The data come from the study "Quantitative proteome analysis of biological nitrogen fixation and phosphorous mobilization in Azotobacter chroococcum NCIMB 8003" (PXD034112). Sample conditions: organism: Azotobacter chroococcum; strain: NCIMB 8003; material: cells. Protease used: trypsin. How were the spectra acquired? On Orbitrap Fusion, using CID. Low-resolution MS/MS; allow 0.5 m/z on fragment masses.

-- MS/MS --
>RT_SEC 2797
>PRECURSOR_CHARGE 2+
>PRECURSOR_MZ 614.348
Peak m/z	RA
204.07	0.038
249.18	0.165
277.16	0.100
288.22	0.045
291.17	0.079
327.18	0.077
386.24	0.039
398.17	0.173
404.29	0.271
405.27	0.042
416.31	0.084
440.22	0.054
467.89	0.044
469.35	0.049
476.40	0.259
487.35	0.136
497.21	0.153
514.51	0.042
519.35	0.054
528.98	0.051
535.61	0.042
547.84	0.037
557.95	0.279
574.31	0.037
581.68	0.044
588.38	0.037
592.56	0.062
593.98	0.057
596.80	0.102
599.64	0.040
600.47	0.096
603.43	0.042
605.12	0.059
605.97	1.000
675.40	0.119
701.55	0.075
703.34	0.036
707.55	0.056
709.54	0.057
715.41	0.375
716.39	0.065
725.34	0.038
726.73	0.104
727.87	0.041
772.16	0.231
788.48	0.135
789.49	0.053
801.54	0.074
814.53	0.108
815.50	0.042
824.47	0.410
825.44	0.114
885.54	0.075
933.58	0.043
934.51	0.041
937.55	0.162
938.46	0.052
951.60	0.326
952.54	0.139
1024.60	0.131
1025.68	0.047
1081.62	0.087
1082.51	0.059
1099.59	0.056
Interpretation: LYYLRDLSGK
Match confidence: very strong, 99%
Other contenders: none
Mods: none; Molecular formula: C57H90N14O16; Explained intensity: 46%; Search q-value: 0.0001; Neutral mass: 1226.681 Da; Order not fixed by the main ion series: none
Assignments:
204.07	y2
249.18	a2
277.16	b2
291.17	y3
386.24	y4-H2O
404.29	y4
405.27	y4 isotope
440.22	b3
476.40	y8^2+
519.35	y5
557.95	y9^2+
675.40	y6
709.54	b5
788.48	y7
789.49	y7 isotope
824.47	b6
825.44	b6 isotope
933.58	y8-H2O
937.55	b7
938.46	b7 isotope
951.60	y8
952.54	y8 isotope
1024.60	b8
1025.68	b8 isotope
1081.62	b9
1082.51	b9 isotope